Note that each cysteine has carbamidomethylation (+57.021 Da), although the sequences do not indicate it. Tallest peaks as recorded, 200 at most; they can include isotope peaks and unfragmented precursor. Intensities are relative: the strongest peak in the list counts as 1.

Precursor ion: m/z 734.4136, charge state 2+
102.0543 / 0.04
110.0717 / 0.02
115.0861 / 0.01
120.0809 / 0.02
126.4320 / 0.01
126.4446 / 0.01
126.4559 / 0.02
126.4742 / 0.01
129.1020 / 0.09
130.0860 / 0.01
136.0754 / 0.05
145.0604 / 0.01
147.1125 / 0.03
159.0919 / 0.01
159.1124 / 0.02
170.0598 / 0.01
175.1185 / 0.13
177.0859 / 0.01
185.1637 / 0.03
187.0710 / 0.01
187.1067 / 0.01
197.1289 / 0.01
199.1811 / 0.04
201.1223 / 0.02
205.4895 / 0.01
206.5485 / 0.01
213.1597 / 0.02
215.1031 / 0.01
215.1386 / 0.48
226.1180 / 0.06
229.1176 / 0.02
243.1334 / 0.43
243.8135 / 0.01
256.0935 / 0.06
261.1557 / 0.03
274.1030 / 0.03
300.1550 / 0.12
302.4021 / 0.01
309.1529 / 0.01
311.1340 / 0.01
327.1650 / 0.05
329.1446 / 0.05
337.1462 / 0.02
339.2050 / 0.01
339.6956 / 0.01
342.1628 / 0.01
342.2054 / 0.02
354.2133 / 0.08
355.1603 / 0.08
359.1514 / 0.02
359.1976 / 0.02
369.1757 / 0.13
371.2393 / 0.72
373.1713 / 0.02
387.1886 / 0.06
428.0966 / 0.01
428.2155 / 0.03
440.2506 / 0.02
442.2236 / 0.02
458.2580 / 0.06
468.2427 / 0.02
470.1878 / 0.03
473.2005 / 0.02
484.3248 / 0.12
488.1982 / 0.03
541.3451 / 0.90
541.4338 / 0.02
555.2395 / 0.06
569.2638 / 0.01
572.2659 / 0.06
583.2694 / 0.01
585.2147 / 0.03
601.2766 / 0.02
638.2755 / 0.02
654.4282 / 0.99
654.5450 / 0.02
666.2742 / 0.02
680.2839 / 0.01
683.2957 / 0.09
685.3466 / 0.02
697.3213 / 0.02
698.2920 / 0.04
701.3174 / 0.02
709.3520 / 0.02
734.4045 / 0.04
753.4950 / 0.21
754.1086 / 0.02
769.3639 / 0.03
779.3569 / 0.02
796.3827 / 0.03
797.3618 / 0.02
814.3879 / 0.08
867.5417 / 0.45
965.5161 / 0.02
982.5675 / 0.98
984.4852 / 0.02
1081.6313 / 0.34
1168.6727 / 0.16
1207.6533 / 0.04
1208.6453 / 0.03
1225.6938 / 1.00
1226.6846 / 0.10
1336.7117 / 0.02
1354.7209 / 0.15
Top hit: IEGSVDNVIGLPVR
How sure: confident, 99%
Next best: -
Formula: C64H110N18O21
Precursor mass error: +2.3 ppm
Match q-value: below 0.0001
Organism: Sordaria macrospora
Identified fragments:
102.0543,E immonium
145.0604,int GS
159.1124,int SV-CO
175.1185,y1
185.1637,int VI-CO
187.0710,int EG
187.1067,int SV
197.1289,int PV
213.1597,int VI
215.1031,int VD
215.1386,a2
243.1334,b2
256.0935,int EGS-H2O
274.1030,int EGS
300.1550,b3
329.1446,int VDN
354.2133,y3-NH3
369.1757,b4-H2O
371.2393,y3
373.1713,int EGSV
387.1886,b4
428.2155,int VDNV
468.2427,b5-H2O
484.3248,y4
541.3451,y5
583.2694,b6-H2O
601.2766,b6
654.4282,y6
697.3213,b7-H2O
698.2920,b7-NH3
753.4950,y7
796.3827,b8-H2O
797.3618,b8-NH3
814.3879,b8
867.5417,y8
982.5675,y9
984.4852,b10
1081.6313,y10
1168.6727,y11
1225.6938,y12
1336.7117,y13-H2O
1354.7209,y13

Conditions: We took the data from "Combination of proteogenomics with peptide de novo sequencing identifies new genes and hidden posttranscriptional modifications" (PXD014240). Species sampled: Sordaria macrospora. Experimental condition: strain: R19027 (wild type); genotype: wild type; genome: PRJNA391581; material: mycelium; time: 7 days; medium: BMM liquid medium; method: trypsin digestion, pH 8. The peptides come from proteins digested with trypsin.